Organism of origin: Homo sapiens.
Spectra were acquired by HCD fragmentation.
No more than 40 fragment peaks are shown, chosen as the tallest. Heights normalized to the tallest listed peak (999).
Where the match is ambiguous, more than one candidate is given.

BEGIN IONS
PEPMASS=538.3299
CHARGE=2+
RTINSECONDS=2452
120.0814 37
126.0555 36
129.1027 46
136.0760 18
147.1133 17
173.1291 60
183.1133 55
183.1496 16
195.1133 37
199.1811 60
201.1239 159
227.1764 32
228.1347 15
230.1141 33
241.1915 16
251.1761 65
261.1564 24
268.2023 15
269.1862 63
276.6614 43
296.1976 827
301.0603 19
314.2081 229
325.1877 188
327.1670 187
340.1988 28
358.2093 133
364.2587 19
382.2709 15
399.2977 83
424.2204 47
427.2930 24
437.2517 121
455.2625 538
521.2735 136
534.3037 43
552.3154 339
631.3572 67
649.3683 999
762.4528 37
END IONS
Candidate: LSLLPPPPGGK (99%)
Molecular formula: C51H86N12O13
Calculated monoisotopic mass: 1074.6437 Da
Bonds covered: 8 of 10
Fragment ions: 147.11 is y1 +K, 261.16 is y3 +GG, 358.21 is y4 +P, 455.26 is y5 +P, 228.13 is y5^2+, 552.32 is y6 +P, 276.66 is y6^2+, 649.37 is y7 +P, 325.19 is y7^2+, 762.45 is y8 +L, 201.12 is b2 +LS, 314.21 is b3 +L, 427.29 is b4 +L, 129.10 is y1-18, 340.20 is y4-18, 183.11 is b2-18, 296.20 is b3-18, 173.13 is a2, 399.30 is a4, 195.11 is internal PP, 199.18 is internal LL-28, 227.18 is internal LL